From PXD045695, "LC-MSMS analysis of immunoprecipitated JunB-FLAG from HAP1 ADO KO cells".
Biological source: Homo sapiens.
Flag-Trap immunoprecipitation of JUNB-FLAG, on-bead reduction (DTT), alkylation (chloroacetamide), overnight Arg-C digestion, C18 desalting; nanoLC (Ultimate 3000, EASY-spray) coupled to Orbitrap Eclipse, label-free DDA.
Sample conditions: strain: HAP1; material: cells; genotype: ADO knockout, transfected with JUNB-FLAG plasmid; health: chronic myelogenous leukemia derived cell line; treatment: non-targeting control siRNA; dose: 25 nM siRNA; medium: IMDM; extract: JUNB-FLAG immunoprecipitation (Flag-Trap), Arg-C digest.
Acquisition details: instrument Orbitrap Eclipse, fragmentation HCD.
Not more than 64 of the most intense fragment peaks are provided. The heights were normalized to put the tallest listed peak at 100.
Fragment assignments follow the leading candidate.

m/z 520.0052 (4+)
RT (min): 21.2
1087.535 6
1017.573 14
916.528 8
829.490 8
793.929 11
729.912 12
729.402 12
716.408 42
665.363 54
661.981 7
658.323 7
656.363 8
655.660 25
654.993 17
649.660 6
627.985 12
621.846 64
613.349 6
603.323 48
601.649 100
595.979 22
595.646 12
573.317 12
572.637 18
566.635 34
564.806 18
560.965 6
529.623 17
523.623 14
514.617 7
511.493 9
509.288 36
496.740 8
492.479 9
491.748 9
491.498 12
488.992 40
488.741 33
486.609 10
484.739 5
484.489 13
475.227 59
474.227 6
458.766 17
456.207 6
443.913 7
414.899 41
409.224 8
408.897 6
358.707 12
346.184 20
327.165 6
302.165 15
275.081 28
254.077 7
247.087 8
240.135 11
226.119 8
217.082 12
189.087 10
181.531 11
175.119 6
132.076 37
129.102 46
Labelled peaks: 175.12 [y1 +R], 346.18 [y3 +GN], 475.23 [y4 +E], 603.32 [y5 +K], 302.17 [y5^2], 716.41 [y6 +L], 358.71 [y6^2], 829.49 [y7 +I], 916.53 [y8 +S], 458.77 [y8^2], 1017.57 [y9 +T], 509.29 [y9^2], 573.32 [y10^2 +Q], 621.85 [y11^2 +P], 414.90 [y11^3], 665.36 [y12^2 +S], 443.91 [y12^3], 729.40 [y13^2 +K], 486.61 [y13^3], 793.93 [y14^2 +E], 529.62 [y14^3], 572.64 [y15^3 +E], 601.65 [y16^3 +S], 654.99 [y17^3 +C(cam)], 491.50 [y17^4], 275.08 [b2 +NC(cam)], 564.81 [y10-NH3^2], 656.36 [y12-H2O^2], 247.09 [a2], 189.09 [internal TS], 217.08 [internal SE], 226.12 [internal PQ], 327.17 [internal PQT], 491.75 [y17^4 M+1]
Proposed peptides:
1) NC(cam)SEEKSPQTSILKEGNR | 99%
Mods: carbamidomethylation on C2 | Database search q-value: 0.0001 | Neutral mass: 2075.992 Da | Order not shown by the fragments: G16-N17